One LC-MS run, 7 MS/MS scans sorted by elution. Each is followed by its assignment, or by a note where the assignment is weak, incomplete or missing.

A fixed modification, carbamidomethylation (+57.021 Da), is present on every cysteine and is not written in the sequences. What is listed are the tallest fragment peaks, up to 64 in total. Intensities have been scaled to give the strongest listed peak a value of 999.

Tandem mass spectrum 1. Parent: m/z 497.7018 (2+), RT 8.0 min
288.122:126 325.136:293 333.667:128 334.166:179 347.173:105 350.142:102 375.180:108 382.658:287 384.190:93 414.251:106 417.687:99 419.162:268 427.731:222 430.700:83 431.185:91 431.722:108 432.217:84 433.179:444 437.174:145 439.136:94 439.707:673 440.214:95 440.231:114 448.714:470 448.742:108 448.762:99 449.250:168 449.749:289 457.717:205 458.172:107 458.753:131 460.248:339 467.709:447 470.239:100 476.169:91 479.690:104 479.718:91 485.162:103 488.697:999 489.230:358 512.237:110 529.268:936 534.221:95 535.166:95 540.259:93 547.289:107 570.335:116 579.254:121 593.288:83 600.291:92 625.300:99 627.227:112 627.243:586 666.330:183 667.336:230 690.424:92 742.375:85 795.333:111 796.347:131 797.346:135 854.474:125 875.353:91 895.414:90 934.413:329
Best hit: ETHS[Phospho]IGRD, secure
Precursor error: -2.7 ppm; Residues whose order the peaks leave open: G6-R7
Labelled peaks:
288.122 126 ?
325.136 293 ?
333.667 128 y(6)-H3PO4++
334.166 179 ?
347.173 105 y(3)
350.142 102 b(3)-H2O
375.180 108 ?
382.658 287 y(6)++
384.190 93 y(7)-H3PO4++
414.251 106 ?
417.687 99 ?
419.162 268 ?
427.731 222 ?
430.700 83 ?
431.185 91 b(7)++
431.722 108 ?
432.217 84 ?
433.179 444 y(7)++
437.174 145 b(4)-H3PO4
439.136 94 ?
439.707 673 ?
440.214 95 ?
440.231 114 ?
448.714 470 precursor-H3PO4++
448.742 108 ?
448.762 99 ?
449.250 168 ?
449.749 289 ?
457.717 205 ?
458.172 107 ?
458.753 131 ?
460.248 339 y(4)
467.709 447 ?
470.239 100 ?
476.169 91 ?
479.690 104 ?
479.718 91 ?
485.162 103 ?
488.697 999 precursor-H2O++
489.230 358 ?
512.237 110 ?
529.268 936 y(5)-H3PO4
534.221 95 ?
535.166 95 ?
540.259 93 ?
547.289 107 ?
570.335 116 ?
579.254 121 ?
593.288 83 ?
600.291 92 ?
625.300 99 ?
627.227 112 ?
627.243 586 y(5)
666.330 183 y(6)-H3PO4
667.336 230 ?
690.424 92 ?
742.375 85 ?
795.333 111 ?
796.347 131 ?
797.346 135 ?
854.474 125 ?
875.353 91 ?
895.414 90 ?
934.413 329 ?

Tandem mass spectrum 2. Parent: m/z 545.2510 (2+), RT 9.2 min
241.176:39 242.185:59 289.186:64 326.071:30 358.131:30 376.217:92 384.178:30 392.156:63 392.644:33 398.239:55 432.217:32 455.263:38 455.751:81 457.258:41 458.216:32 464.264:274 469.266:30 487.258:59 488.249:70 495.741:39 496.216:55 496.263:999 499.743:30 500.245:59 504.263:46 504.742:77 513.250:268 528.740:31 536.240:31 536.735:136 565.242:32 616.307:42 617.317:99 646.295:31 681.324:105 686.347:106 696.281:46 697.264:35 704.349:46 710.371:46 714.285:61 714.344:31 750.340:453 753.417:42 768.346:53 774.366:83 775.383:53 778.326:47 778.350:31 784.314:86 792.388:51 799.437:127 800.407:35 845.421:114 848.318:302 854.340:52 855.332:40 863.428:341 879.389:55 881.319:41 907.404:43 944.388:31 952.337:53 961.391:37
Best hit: KLS[Phospho]SAM[Oxidation]SAAK, probable or KLSS[Phospho]AM[Oxidation]SAAK, outside chance
Precursor error: -5.7 ppm; Residues whose order the peaks leave open: A5-M6, A8-K10
Labelled peaks, assuming the first:
241.176 39 ?
242.185 59 b(2)
289.186 64 y(3)
326.071 30 int S[Phospho]SA
358.131 30 ?
376.217 92 y(4)
384.178 30 ?
392.156 63 b(3)-NH3
392.644 33 b(7)-NH3++
398.239 55 b(4)-H3PO4
432.217 32 y(9)-H3PO4++
455.263 38 ?
455.751 81 ?
457.258 41 ?
458.216 32 ?
464.264 274 ?
469.266 30 ?
487.258 59 ?
488.249 70 ?
495.741 39 ?
496.216 55 b(4)
496.263 999 precursor-H3PO4++
499.743 30 ?
500.245 59 ?
504.263 46 ?
504.742 77 ?
513.250 268 precursor-CH4SO++
528.740 31 ?
536.240 31 precursor-H2O++
536.735 136 precursor-NH3++
565.242 32 ?
616.307 42 b(6)-H3PO4
617.317 99 y(7)-CH4SO
646.295 31 ?
681.324 105 y(7)
686.347 106 ?
696.281 46 b(6)-H2O
697.264 35 b(6)-NH3
704.349 46 ?
710.371 46 ?
714.285 61 b(6)
714.344 31 ?
750.340 453 y(8)-H3PO4
753.417 42 ?
768.346 53 ?
774.366 83 ?
775.383 53 ?
778.326 47 ?
778.350 31 ?
784.314 86 y(8)-CH4SO
792.388 51 ?
799.437 127 ?
800.407 35 ?
845.421 114 b(9)-H3PO4
848.318 302 y(8)
854.340 52 b(8)-H2O
855.332 40 b(8)-NH3
863.428 341 y(9)-H3PO4
879.389 55 b(9)-CH4SO
881.319 41 ?
907.404 43 ?
944.388 31 ?
952.337 53 ?
961.391 37 y(9)

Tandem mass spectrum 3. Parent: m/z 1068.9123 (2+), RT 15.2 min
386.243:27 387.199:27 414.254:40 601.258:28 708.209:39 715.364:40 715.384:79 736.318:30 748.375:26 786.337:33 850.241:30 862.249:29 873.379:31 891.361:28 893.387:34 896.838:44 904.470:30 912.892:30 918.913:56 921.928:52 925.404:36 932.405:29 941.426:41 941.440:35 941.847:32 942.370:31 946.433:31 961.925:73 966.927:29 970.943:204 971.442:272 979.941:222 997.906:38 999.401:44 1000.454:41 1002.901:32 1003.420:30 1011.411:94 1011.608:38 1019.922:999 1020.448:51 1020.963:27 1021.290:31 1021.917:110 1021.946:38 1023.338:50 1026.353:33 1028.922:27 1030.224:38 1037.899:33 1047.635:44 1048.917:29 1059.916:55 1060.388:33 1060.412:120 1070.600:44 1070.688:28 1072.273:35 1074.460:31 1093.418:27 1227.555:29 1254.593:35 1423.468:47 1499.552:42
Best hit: ASVRGS[Phospho]S[Phospho]EEDEDARTPDR, uncertain or ASVRGS[Phospho]SEEDEDART[Phospho]PDR, outside chance or ASVRGSS[Phospho]EEDEDART[Phospho]PDR, outside chance or AS[Phospho]VRGSS[Phospho]EEDEDARTPDR, outside chance
Labelled peaks, assuming the first:
386.243 27 ?
387.199 27 y(3)
414.254 40 b(4)
601.258 28 ?
708.209 39 ?
715.364 40 ?
715.384 79 y(6)
736.318 30 ?
748.375 26 ?
786.337 33 ?
850.241 30 ?
862.249 29 ?
873.379 31 ?
891.361 28 y(15)-H3PO4++
893.387 34 ?
896.838 44 ?
904.470 30 ?
912.892 30 ?
918.913 56 ?
921.928 52 ?
925.404 36 ?
932.405 29 ?
941.426 41 ?
941.440 35 y(8)-H2O
941.847 32 ?
942.370 31 ?
946.433 31 ?
961.925 73 ?
966.927 29 ?
970.943 204 ?
971.442 272 ?
979.941 222 ?
997.906 38 ?
999.401 44 ?
1000.454 41 ?
1002.901 32 ?
1003.420 30 ?
1011.411 94 ?
1011.608 38 ?
1019.922 999 precursor-H3PO4++
1020.448 51 ?
1020.963 27 ?
1021.290 31 ?
1021.917 110 ?
1021.946 38 ?
1023.338 50 ?
1026.353 33 ?
1028.922 27 ?
1030.224 38 ?
1037.899 33 ?
1047.635 44 ?
1048.917 29 ?
1059.916 55 precursor-H2O++
1060.388 33 ?
1060.412 120 precursor-NH3++
1070.600 44 ?
1070.688 28 ?
1072.273 35 ?
1074.460 31 y(9)
1093.418 27 ?
1227.555 29 ?
1254.593 35 ?
1423.468 47 ?
1499.552 42 y(12)

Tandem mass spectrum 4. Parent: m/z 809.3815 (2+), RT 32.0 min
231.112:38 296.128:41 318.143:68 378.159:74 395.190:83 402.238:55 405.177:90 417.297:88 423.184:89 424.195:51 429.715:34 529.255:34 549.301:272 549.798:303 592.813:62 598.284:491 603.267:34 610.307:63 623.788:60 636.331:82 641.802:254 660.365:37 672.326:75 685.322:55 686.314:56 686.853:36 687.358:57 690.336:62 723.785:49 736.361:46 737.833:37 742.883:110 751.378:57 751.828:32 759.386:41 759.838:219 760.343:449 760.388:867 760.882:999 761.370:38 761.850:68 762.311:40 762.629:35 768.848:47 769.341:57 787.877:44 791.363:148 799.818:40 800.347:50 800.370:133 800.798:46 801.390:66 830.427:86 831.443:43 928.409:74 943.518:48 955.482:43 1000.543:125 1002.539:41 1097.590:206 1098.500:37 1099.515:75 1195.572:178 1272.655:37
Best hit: FTSSPGLST[Phospho]EDLKR, uncertain or FTSSPGLS[Phospho]TEDLKR, uncertain
Labelled peaks, assuming the first:
231.112 38 b(2)-H2O
296.128 41 ?
318.143 68 b(3)-H2O
378.159 74 ?
395.190 83 a(4)
402.238 55 ?
405.177 90 b(4)-H2O
417.297 88 ?
423.184 89 b(4)
424.195 51 ?
429.715 34 ?
529.255 34 ?
549.301 272 y(10)-H3PO4++
549.798 303 y(10)-H3PO4++ M+1
592.813 62 y(11)-H3PO4++
598.284 491 y(10)++
603.267 34 ?
610.307 63 ?
623.788 60 ?
636.331 82 y(12)-H3PO4++
641.802 254 y(11)++
660.365 37 y(5)
672.326 75 b(7)-H2O
685.322 55 y(12)++
686.314 56 ?
686.853 36 y(13)-H3PO4++
687.358 57 y(13)-H3PO4++ M+1
690.336 62 b(7)
723.785 49 ?
736.361 46 ?
737.833 37 ?
742.883 110 ?
751.378 57 ?
751.828 32 ?
759.386 41 ?
759.838 219 ?
760.343 449 ?
760.388 867 precursor-H3PO4++
760.882 999 ?
761.370 38 ?
761.850 68 ?
762.311 40 ?
762.629 35 ?
768.848 47 ?
769.341 57 ?
787.877 44 ?
791.363 148 ?
799.818 40 ?
800.347 50 ?
800.370 133 precursor-H2O++
800.798 46 ?
801.390 66 ?
830.427 86 y(7)-H3PO4
831.443 43 ?
928.409 74 y(7)
943.518 48 y(8)-H3PO4
955.482 43 ?
1000.543 125 y(9)-H3PO4
1002.539 41 ?
1097.590 206 y(10)-H3PO4
1098.500 37 y(9)
1099.515 75 ?
1195.572 178 y(10)
1272.655 37 ?

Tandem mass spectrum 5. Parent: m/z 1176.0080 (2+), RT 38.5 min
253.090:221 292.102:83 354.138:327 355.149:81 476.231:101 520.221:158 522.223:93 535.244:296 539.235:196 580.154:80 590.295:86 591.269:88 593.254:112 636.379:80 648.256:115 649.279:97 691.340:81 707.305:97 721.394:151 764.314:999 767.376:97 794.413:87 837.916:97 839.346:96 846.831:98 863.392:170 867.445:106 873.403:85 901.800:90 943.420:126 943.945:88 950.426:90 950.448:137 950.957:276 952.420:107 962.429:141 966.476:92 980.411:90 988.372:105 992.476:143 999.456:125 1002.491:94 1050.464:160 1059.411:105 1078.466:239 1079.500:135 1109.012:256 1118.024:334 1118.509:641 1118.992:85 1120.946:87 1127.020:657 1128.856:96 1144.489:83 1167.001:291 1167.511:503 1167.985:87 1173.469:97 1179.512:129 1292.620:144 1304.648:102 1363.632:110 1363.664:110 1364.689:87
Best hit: DHTPS[Phospho]QELALTQSVGGDSSADR, secure
Precursor error: -2.5 ppm; Residues whose order the peaks leave open: P4-L8, G16-D17, S19-R22
Labelled peaks:
253.090 221 b(2)
292.102 83 ?
354.138 327 b(3)
355.149 81 ?
476.231 101 ?
520.221 158 b(5)-H3PO4
522.223 93 ?
535.244 296 y(5)
539.235 196 ?
580.154 80 ?
590.295 86 ?
591.269 88 ?
593.254 112 ?
636.379 80 ?
648.256 115 ?
649.279 97 ?
691.340 81 ?
707.305 97 y(7)
721.394 151 ?
764.314 999 y(8)
767.376 97 ?
794.413 87 ?
837.916 97 ?
839.346 96 ?
846.831 98 ?
863.392 170 y(9)
867.445 106 ?
873.403 85 ?
901.800 90 ?
943.420 126 b(18)-H2O++
943.945 88 ?
950.426 90 y(10)
950.448 137 y(19)-H3PO4++
950.957 276 y(19)-H3PO4++ M+1
952.420 107 b(18)++
962.429 141 ?
966.476 92 ?
980.411 90 ?
988.372 105 b(8)
992.476 143 ?
999.456 125 y(19)++
1002.491 94 ?
1050.464 160 ?
1059.411 105 b(9)
1078.466 239 y(11)
1079.500 135 ?
1109.012 256 ?
1118.024 334 ?
1118.509 641 y(21)++
1118.992 85 ?
1120.946 87 ?
1127.020 657 precursor-H3PO4++
1128.856 96 ?
1144.489 83 ?
1167.001 291 precursor-H2O++
1167.511 503 precursor-NH3++
1167.985 87 ?
1173.469 97 ?
1179.512 129 y(12)
1292.620 144 y(13)
1304.648 102 ?
1363.632 110 y(14)
1363.664 110 ?
1364.689 87 ?

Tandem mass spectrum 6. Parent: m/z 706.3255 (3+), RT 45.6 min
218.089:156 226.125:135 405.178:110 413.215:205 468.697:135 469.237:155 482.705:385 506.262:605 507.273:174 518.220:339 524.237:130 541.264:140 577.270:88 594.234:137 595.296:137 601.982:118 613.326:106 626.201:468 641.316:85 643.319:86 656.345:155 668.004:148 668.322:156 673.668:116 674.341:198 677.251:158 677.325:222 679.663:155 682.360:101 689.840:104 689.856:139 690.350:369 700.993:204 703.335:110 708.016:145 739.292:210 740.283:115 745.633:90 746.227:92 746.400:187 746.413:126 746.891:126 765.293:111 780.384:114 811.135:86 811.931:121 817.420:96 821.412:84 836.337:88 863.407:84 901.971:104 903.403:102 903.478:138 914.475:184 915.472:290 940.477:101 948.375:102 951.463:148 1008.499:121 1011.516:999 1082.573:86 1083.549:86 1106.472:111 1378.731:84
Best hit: SES[Phospho]LELPQAAPPQIYHEK, uncertain or S[Phospho]ESLELPQAAPPQIYHEK, outside chance
Labelled peaks, assuming the first:
218.089 156 ?
226.125 135 ?
405.178 110 ?
413.215 205 y(3)
468.697 135 ?
469.237 155 ?
482.705 385 ?
506.262 605 y(8)++
507.273 174 ?
518.220 339 ?
524.237 130 ?
541.264 140 ?
577.270 88 ?
594.234 137 ?
595.296 137 ?
601.982 118 ?
613.326 106 ?
626.201 468 b(5)
641.316 85 b(6)-H3PO4
643.319 86 ?
656.345 155 ?
668.004 148 ?
668.322 156 ?
673.668 116 precursor-H3PO4+++
674.341 198 ?
677.251 158 ?
677.325 222 y(17)+++
679.663 155 ?
682.360 101 ?
689.840 104 ?
689.856 139 y(12)++
690.350 369 ?
700.993 204 ?
703.335 110 ?
708.016 145 ?
739.292 210 b(6)
740.283 115 ?
745.633 90 ?
746.227 92 ?
746.400 187 y(13)++
746.413 126 ?
746.891 126 ?
765.293 111 ?
780.384 114 ?
811.135 86 ?
811.931 121 ?
817.420 96 y(6)
821.412 84 ?
836.337 88 b(7)
863.407 84 ?
901.971 104 y(16)-H3PO4++
903.403 102 ?
903.478 138 ?
914.475 184 y(7)
915.472 290 ?
940.477 101 ?
948.375 102 ?
951.463 148 ?
1008.499 121 b(10)-H3PO4
1011.516 999 y(8)
1082.573 86 y(9)
1083.549 86 ?
1106.472 111 b(10)
1378.731 84 y(12)

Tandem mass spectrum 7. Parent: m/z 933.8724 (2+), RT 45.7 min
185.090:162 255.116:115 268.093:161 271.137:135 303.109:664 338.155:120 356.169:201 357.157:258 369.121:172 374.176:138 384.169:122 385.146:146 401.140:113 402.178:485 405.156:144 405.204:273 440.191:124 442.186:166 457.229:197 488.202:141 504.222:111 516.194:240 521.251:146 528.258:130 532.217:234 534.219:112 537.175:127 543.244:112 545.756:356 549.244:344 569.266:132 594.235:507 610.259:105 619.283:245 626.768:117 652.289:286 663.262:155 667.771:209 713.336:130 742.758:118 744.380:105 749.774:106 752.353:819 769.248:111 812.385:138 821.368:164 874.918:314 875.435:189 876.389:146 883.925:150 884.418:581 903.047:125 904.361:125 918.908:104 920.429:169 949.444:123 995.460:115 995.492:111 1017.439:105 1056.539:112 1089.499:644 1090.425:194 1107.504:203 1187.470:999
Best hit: MNGVMFPGNS[Phospho]PSYTER, secure
Precursor error: -9.4 ppm; Residues whose order the peaks leave open: M1-G3, G8-S10, P11-Y13, T14-R16
Labelled peaks:
185.090 162 int PS
255.116 115 ?
268.093 161 ?
271.137 135 int NGV
303.109 664 b(3)
338.155 120 ?
356.169 201 ?
357.157 258 ?
369.121 172 ?
374.176 138 ?
384.169 122 b(4)-H2O
385.146 146 b(4)-NH3
401.140 113 ?
402.178 485 b(4)
405.156 144 ?
405.204 273 y(3)
440.191 124 ?
442.186 166 ?
457.229 197 ?
488.202 141 ?
504.222 111 ?
516.194 240 b(5)-NH3
521.251 146 ?
528.258 130 ?
532.217 234 ?
534.219 112 ?
537.175 127 ?
543.244 112 ?
545.756 356 ?
549.244 344 ?
569.266 132 ?
594.235 507 y(10)++
610.259 105 ?
619.283 245 ?
626.768 117 ?
652.289 286 ?
663.262 155 b(6)-NH3
667.771 209 y(11)++
713.336 130 ?
742.758 118 ?
744.380 105 ?
749.774 106 ?
752.353 819 y(6)
769.248 111 ?
812.385 138 ?
821.368 164 y(7)-H3PO4
874.918 314 ?
875.435 189 ?
876.389 146 ?
883.925 150 ?
884.418 581 ?
903.047 125 ?
904.361 125 ?
918.908 104 ?
920.429 169 ?
949.444 123 ?
995.460 115 ?
995.492 111 ?
1017.439 105 b(10)-H3PO4
1056.539 112 ?
1089.499 644 y(10)-H3PO4
1090.425 194 y(9)
1107.504 203 ?
1187.470 999 y(10)

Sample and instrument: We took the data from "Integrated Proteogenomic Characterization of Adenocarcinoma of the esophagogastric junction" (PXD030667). Sample organism: Homo sapiens. The protease used was trypsin. MS instrument: autoflex.